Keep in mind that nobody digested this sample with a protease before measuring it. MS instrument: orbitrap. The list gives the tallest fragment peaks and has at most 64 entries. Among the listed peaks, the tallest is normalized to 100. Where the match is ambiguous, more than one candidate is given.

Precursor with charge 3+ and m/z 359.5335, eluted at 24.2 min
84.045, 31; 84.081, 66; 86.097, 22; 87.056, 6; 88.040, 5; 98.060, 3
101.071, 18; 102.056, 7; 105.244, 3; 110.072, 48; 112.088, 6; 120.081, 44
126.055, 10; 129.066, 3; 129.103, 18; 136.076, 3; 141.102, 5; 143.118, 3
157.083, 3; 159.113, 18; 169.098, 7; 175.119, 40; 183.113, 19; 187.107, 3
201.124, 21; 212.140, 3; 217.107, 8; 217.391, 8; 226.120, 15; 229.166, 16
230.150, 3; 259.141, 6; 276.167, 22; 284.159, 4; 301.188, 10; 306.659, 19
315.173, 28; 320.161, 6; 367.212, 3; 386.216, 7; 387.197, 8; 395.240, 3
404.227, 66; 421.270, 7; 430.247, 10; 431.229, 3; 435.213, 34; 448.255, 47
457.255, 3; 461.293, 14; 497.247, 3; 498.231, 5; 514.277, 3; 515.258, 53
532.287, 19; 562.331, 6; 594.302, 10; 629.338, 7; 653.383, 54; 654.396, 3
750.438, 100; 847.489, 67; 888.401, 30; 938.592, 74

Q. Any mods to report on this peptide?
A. No, nothing to report.

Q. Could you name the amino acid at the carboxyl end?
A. Arginine (R).

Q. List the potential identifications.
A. KTAFPQQTR
ID confidence: firm, 99%

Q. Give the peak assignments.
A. 175.119 -> y1 | 276.167 -> y2 | 404.227 -> y3 | 532.287 -> y4 | 629.338 -> y5 | 315.173 -> y5^2 | 230.150 -> b2 | 301.188 -> b3 | 448.255 -> b4 | 259.141 -> y2-17 | 386.216 -> y3-18 | 387.197 -> y3-17 | 514.277 -> y4-18 | 515.258 -> y4-17 | 306.659 -> y5-17^2 | 212.140 -> b2-18 | 284.159 -> b3-17 | 430.247 -> b4-18 | 431.229 -> b4-17 | 320.161 -> internal TAF | 84.045 -> Imm-Q-17 | 84.081 -> Imm-K-17 | 101.071 -> Imm-Q | 112.088 -> Imm-R-17 | 120.081 -> Imm-F